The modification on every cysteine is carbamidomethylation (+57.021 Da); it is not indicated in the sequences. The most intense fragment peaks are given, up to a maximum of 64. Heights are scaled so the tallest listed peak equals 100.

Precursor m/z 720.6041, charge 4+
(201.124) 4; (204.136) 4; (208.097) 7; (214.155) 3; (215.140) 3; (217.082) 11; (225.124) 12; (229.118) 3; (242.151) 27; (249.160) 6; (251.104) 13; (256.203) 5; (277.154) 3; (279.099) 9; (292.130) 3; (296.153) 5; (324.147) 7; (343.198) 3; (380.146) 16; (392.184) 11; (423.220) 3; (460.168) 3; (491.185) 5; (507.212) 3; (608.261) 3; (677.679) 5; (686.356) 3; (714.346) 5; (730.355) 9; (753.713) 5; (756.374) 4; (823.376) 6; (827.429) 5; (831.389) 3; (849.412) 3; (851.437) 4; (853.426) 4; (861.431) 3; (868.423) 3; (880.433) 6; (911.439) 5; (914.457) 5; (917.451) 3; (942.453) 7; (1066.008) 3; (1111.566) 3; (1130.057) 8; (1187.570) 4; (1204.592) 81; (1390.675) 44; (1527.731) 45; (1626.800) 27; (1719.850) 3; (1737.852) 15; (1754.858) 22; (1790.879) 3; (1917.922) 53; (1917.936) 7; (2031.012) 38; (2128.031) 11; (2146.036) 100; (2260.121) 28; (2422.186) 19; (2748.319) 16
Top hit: LQTDYLDLYQVHWPQRPTNCFGK (confident, 99%)
Monoisotopic mass: 2878.3861 Da
Precursor error: +0.4 ppm
Explained intensity: 81%
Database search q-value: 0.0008
Observed mass: 2878.387 Da
Order taken from the database: L1-Q2, P14-R16, P17-F21, G22-K23
Fragment matches: 204.136 [y2] | 823.376 [y7] | 1204.592 [y10] | 1390.675 [y11] | 1527.731 [y12] | 1626.800 [y13] | 1754.858 [y14] | 1917.922 [y15] | 2031.012 [y16] | 677.679 [y16³⁺] | 2146.036 [y17] | 1130.057 [y18²⁺] | 753.713 [y18³⁺] | 2422.186 [y19] | 242.151 [b2] | 343.198 [b3] | 686.356 [b16³⁺] | 1187.570 [y10-NH3] | 2128.031 [y17-H2O] | 2748.319 [y22-H2O] | 225.124 [b2-NH3] | 831.389 [b7-H2O] | 942.453 [b15-NH3²⁺] | 214.155 [a2] | 201.124 [LD-CO internal] | 217.082 [TD internal] | 229.118 [LD internal] | 249.160 [YL-CO internal] | 251.104 [DY-CO internal] | 277.154 [YL internal] | 279.099 [DY internal] | 292.130 [YQ internal] | 296.153 [HW-CO internal] | 324.147 [HW internal] | 380.146 [TDY internal] | 392.184 [DYL internal] | 507.212 [DYLD internal]

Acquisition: The sample material stems from Enterobacter cloacae. Sample conditions: strain: ATCC 23355; material: cell lysate; extract: streptavidin enrichment of click-labelled proteins. Protease for the digest: trypsin. MS used: Q Exactive Plus. Multiply charged fragments may be listed at their singly charged m/z, since the data were charge-deconvoluted.